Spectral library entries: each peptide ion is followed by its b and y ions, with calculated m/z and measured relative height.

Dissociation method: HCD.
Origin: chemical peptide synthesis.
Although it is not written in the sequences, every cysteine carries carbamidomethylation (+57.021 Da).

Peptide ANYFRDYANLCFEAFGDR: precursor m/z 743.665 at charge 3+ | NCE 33
#1 mass=175.119 | y=490 | ann=y1
#2 mass=186.087 | y=260 | ann=b2
#3 mass=247.622 | y=20 | ann=y4^2+
#4 mass=283.140 | y=30 | ann=y5^2+
#5 mass=347.167 | y=270 | ann=y3
#6 mass=349.151 | y=90 | ann=b3
#7 mass=494.236 | y=420 | ann=y4
#8 mass=501.211 | y=30 | ann=y8^2+
#9 mass=558.249 | y=40 | ann=b9^2+
#10 mass=565.273 | y=820 | ann=y5
#11 mass=614.791 | y=90 | ann=b10^2+
#12 mass=652.320 | y=60 | ann=b5
#13 mass=694.315 | y=690 | ann=y6
#14 mass=767.347 | y=220 | ann=b6
#15 mass=768.340 | y=100 | ann=b12^2+
#16 mass=841.384 | y=1000 | ann=y7
#17 mass=930.410 | y=220 | ann=b7
#18 mass=940.923 | y=50 | ann=y15^2+
#19 mass=1001.415 | y=910 | ann=y8
#20 mass=1022.455 | y=80 | ann=y16^2+
#21 mass=1079.476 | y=30 | ann=y17^2+
#22 mass=1114.499 | y=120 | ann=y9
#23 mass=1115.490 | y=810 | ann=b9
#24 mass=1228.575 | y=240 | ann=b10
#25 mass=1299.579 | y=30 | ann=y11
#26 mass=1388.605 | y=40 | ann=b11

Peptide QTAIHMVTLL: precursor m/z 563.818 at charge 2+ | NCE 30
#1 mass=132.102 | y=1000 | ann=y1
#2 mass=230.114 | y=136 | ann=b2
#3 mass=245.186 | y=780 | ann=y2
#4 mass=341.671 | y=119 | ann=b6^2+
#5 mass=346.234 | y=186 | ann=y3
#6 mass=391.205 | y=169 | ann=b7^2+
#7 mass=441.729 | y=254 | ann=b8^2+
#8 mass=498.271 | y=85 | ann=b9^2+
#9 mass=551.294 | y=186 | ann=b5
#10 mass=682.334 | y=237 | ann=b6
#11 mass=781.403 | y=339 | ann=b7
#12 mass=882.450 | y=525 | ann=b8
#13 mass=995.534 | y=119 | ann=b9

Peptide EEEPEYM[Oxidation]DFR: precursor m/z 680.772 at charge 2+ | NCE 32
#1 mass=175.119 | y=125 | ann=y1
#2 mass=259.092 | y=409 | ann=b2
#3 mass=322.187 | y=1000 | ann=y2
#4 mass=374.160 | y=23 | ann=y5^2+
#5 mass=388.135 | y=45 | ann=b3
#6 mass=437.214 | y=227 | ann=y3
#7 mass=487.208 | y=716 | ann=y7^2+
#8 mass=584.250 | y=250 | ann=y4
#9 mass=747.313 | y=500 | ann=y5
#10 mass=876.356 | y=307 | ann=y6
#11 mass=973.408 | y=989 | ann=y7
#12 mass=1102.451 | y=125 | ann=y8

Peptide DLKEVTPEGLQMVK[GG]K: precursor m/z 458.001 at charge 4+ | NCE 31
#1 mass=147.113 | y=460 | ann=y1
#2 mass=229.118 | y=170 | ann=b2
#3 mass=343.690 | y=140 | ann=b6^2+
#4 mass=357.213 | y=250 | ann=b3
#5 mass=381.878 | y=100 | ann=y9^3+
#6 mass=389.251 | y=640 | ann=y2
#7 mass=459.265 | y=90 | ann=y7^2+
#8 mass=486.256 | y=480 | ann=b4
#9 mass=488.319 | y=380 | ann=y3
#10 mass=572.313 | y=1000 | ann=y9^2+
#11 mass=585.324 | y=840 | ann=b5
#12 mass=619.360 | y=530 | ann=y4
#13 mass=686.372 | y=340 | ann=b6
#14 mass=747.418 | y=220 | ann=y5
#15 mass=860.502 | y=80 | ann=y6
#16 mass=917.524 | y=320 | ann=y7
#17 mass=969.489 | y=60 | ann=b9
#18 mass=1046.566 | y=140 | ann=y8

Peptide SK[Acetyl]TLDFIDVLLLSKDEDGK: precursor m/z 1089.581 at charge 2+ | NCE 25
#1 mass=204.134 | y=660 | ann=y2
#2 mass=258.145 | y=810 | ann=b2
#3 mass=359.193 | y=620 | ann=b3
#4 mass=563.231 | y=190 | ann=y5
#5 mass=587.304 | y=500 | ann=b5
#6 mass=691.326 | y=200 | ann=y6
#7 mass=734.372 | y=150 | ann=b6
#8 mass=778.358 | y=920 | ann=y7
#9 mass=847.456 | y=170 | ann=b7
#10 mass=891.442 | y=800 | ann=y8
#11 mass=961.012 | y=510 | ann=y17^2+
#12 mass=962.483 | y=380 | ann=b8
#13 mass=988.017 | y=140 | ann=b17^2+
#14 mass=1004.526 | y=510 | ann=y9
#15 mass=1117.610 | y=680 | ann=y10
#16 mass=1174.635 | y=190 | ann=b10
#17 mass=1216.678 | y=570 | ann=y11
#18 mass=1331.705 | y=1000 | ann=y12
#19 mass=1444.789 | y=180 | ann=y13
#20 mass=1591.858 | y=420 | ann=y14
#21 mass=1819.969 | y=160 | ann=y16

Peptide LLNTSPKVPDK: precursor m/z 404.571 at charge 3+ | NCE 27
#1 mass=147.113 | y=150 | ann=y1
#2 mass=227.175 | y=170 | ann=b2
#3 mass=262.140 | y=40 | ann=y2
#4 mass=341.218 | y=10 | ann=b3
#5 mass=342.208 | y=90 | ann=y6^2+
#6 mass=359.193 | y=360 | ann=y3
#7 mass=385.724 | y=140 | ann=y7^2+
#8 mass=436.248 | y=150 | ann=y8^2+
#9 mass=458.261 | y=70 | ann=y4
#10 mass=493.269 | y=1000 | ann=y9^2+
#11 mass=549.811 | y=760 | ann=y10^2+
#12 mass=586.356 | y=30 | ann=y5
#13 mass=683.409 | y=420 | ann=y6
#14 mass=770.441 | y=260 | ann=y7
#15 mass=871.488 | y=140 | ann=y8
#16 mass=985.531 | y=30 | ann=y9

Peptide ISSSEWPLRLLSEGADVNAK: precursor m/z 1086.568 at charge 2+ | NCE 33
#1 mass=147.113 | y=610 | ann=y1
#2 mass=201.123 | y=110 | ann=b2
#3 mass=218.150 | y=910 | ann=y2
#4 mass=332.193 | y=1000 | ann=y3
#5 mass=431.261 | y=990 | ann=y4
#6 mass=504.230 | y=110 | ann=b5
#7 mass=546.288 | y=300 | ann=y5
#8 mass=674.347 | y=380 | ann=y7
#9 mass=803.389 | y=120 | ann=y8
#10 mass=834.957 | y=430 | ann=y15^2+
#11 mass=871.441 | y=170 | ann=b16^2+
#12 mass=890.421 | y=340 | ann=y9
#13 mass=986.510 | y=180 | ann=y18^2+
#14 mass=1056.547 | y=170 | ann=b9
#15 mass=1282.715 | y=390 | ann=b11
#16 mass=1369.747 | y=120 | ann=b12
#17 mass=1482.828 | y=290 | ann=y14
#18 mass=1498.790 | y=120 | ann=b13
#19 mass=1741.875 | y=340 | ann=b16

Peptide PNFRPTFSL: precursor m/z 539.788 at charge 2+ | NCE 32
#1 mass=132.102 | y=1000 | ann=y1
#2 mass=212.103 | y=250 | ann=b2
#3 mass=219.134 | y=930 | ann=y2
#4 mass=258.140 | y=70 | ann=b4^2+
#5 mass=357.190 | y=200 | ann=b6^2+
#6 mass=366.202 | y=70 | ann=y3
#7 mass=430.724 | y=130 | ann=b7^2+
#8 mass=474.240 | y=230 | ann=b8^2+
#9 mass=515.273 | y=330 | ann=b4
#10 mass=564.303 | y=160 | ann=y5
#11 mass=713.373 | y=310 | ann=b6
#12 mass=720.404 | y=190 | ann=y6
#13 mass=860.441 | y=520 | ann=b7
#14 mass=867.472 | y=650 | ann=y7
#15 mass=947.473 | y=400 | ann=b8
#16 mass=981.515 | y=970 | ann=y8

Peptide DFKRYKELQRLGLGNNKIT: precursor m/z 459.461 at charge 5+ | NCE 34
#1 mass=120.066 | y=860 | ann=y1
#2 mass=233.150 | y=70 | ann=y2
#3 mass=263.103 | y=40 | ann=b2
#4 mass=274.153 | y=20 | ann=b4^2+
#5 mass=323.171 | y=20 | ann=b7^3+
#6 mass=361.245 | y=130 | ann=y3
#7 mass=419.732 | y=160 | ann=b6^2+
#8 mass=455.586 | y=80 | ann=b10^3+
#9 mass=475.287 | y=80 | ann=y4
#10 mass=484.253 | y=100 | ann=b7^2+
#11 mass=512.288 | y=1000 | ann=b12^3+
#12 mass=540.795 | y=90 | ann=b8^2+
#13 mass=547.299 | y=50 | ann=b4
#14 mass=549.982 | y=210 | ann=b13^3+
#15 mass=568.990 | y=500 | ann=b14^3+
#16 mass=583.000 | y=20 | ann=y15^3+
#17 mass=589.330 | y=150 | ann=y5
#18 mass=604.825 | y=30 | ann=b9^2+
#19 mass=607.004 | y=270 | ann=b15^3+
#20 mass=645.018 | y=90 | ann=b16^3+
#21 mass=682.875 | y=60 | ann=b10^2+
#22 mass=739.417 | y=30 | ann=b11^2+
#23 mass=767.928 | y=180 | ann=b12^2+
#24 mass=824.470 | y=30 | ann=b13^2+
#25 mass=838.457 | y=30 | ann=b6
#26 mass=852.981 | y=110 | ann=b14^2+
#27 mass=910.002 | y=70 | ann=b15^2+
#28 mass=967.024 | y=20 | ann=b16^2+
#29 mass=967.500 | y=20 | ann=b7